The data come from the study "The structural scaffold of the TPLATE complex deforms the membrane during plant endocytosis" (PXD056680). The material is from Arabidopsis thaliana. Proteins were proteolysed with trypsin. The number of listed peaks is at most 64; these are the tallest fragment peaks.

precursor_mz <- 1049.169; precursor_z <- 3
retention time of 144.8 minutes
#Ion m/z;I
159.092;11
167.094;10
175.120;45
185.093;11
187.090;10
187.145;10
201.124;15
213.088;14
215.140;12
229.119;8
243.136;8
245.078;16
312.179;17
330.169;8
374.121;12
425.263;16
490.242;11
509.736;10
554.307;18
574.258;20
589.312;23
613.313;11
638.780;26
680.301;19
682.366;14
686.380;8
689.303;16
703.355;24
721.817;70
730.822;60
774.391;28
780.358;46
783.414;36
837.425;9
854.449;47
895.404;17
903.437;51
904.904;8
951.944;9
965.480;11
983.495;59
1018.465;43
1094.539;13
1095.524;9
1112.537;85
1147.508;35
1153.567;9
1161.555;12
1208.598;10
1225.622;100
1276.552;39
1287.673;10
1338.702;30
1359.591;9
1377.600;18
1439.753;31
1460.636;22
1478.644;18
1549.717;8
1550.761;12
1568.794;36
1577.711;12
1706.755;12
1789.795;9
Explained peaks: 175.12 -> y1, 312.18 -> y2, 425.26 -> y3, 554.31 -> y4, 682.37 -> y5, 783.41 -> y6, 854.45 -> y7, 983.50 -> y8, 1112.54 -> y9, 1225.62 -> y10, 613.31 -> y10 2+, 1338.70 -> y11, 1439.75 -> y12, 1568.79 -> y13, 490.24 -> b3, 589.31 -> b4, 703.36 -> b5, 774.39 -> b6, 903.44 -> b7, 1018.47 -> b8, 509.74 -> b8 2+, 1147.51 -> b9, 574.26 -> b9 2+, 1276.55 -> b10, 638.78 -> b10 2+, 1377.60 -> b11, 689.30 -> b11 2+, 1478.64 -> b12, 1577.71 -> b13, 1706.76 -> b14, 837.43 -> y7-NH3, 965.48 -> y8-H2O, 1208.60 -> y10-NH3, 1359.59 -> b11-H2O, 680.30 -> b11-H2O 2+, 1460.64 -> b12-H2O, 730.82 -> b12-H2O 2+, 780.36 -> b13-H2O 2+, 1789.80 -> b15-H2O, 895.40 -> b15-H2O 2+, 951.94 -> b16-H2O 2+, 1549.72 -> a13, 187.15 -> internal TI-CO, 201.12 -> internal TV, 215.14 -> internal TI, 229.12 -> internal VE, 243.14 -> internal LE, 245.08 -> internal ED, 330.17 -> internal TVE, 374.12 -> internal EDE
Candidate peptides:
1. RFE(+57.02)VNAEDEETTVETILEEATQEIHR: 50%
2. (+57.02)-RFEVNAEDEETTVETILEEATQEIHR: 15%
The doubt is over which residue is modified.
Observed mass: 3144.485 Da